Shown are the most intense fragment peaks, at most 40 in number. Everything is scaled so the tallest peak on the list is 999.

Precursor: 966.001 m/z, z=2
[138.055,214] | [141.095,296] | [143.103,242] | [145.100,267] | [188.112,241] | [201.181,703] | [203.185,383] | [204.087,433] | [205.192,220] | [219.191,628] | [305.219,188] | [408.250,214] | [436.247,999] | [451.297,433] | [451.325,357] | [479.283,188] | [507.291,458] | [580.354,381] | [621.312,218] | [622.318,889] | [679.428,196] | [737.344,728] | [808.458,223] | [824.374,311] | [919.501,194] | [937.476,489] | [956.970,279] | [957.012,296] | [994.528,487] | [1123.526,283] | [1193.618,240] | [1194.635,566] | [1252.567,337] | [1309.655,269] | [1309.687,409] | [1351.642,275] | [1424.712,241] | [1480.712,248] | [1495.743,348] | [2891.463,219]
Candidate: (itraq8)-MAN(deam)DSIGEEVEK(itraq8), 99%
Modifications: an iTRAQ 8-plex tag on the N-terminus, deamidation on N3 and an iTRAQ 8-plex tag on K12
Chemical formula: C67[13C]14H135N19[15N]2O30S
Calculated mass: 1929.9815 Da
Share of listed intensity explained: 57%
Backbone bonds with an ion: 10 of 11
Order not shown by the fragments: G7-E8
Fragment ions:
[138.055,214] (?) | [141.095,296] (?) | [143.103,242] (?) | [145.100,267] (?) | [188.112,241] (?) | [201.181,703] (?) | [203.185,383] (?) | [204.087,433] (?) | [205.192,220] (?) | [219.191,628] (?) | [305.219,188] (?) | [408.250,214] (a1) | [436.247,999] (b1) | [451.297,433] (?) | [451.325,357] (y1) | [479.283,188] (?) | [507.291,458] (b2) | [580.354,381] (y2) | [621.312,218] (?) | [622.318,889] (b3) | [679.428,196] (y3) | [737.344,728] (b4) | [808.458,223] (y4) | [824.374,311] (b5) | [919.501,194] (y5-H2O) | [937.476,489] (b6) | [956.970,279] (?) | [957.012,296] (?) | [994.528,487] (y6) | [1123.526,283] (b8) | [1193.618,240] (?) | [1194.635,566] (y8) | [1252.567,337] (b9) | [1309.655,269] (?) | [1309.687,409] (y9) | [1351.642,275] (b10) | [1424.712,241] (y10) | [1480.712,248] (?) | [1495.743,348] (y11) | [2891.463,219] (?)

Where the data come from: organism=Arachis hypogaea. Experimental condition: run type: fraction series; material: shell; extract: high-pH reversed-phase peptide fraction; itraq channels: mixed treatment conditions. The digesting enzyme was trypsin. The instrument was TripleTOF 5600.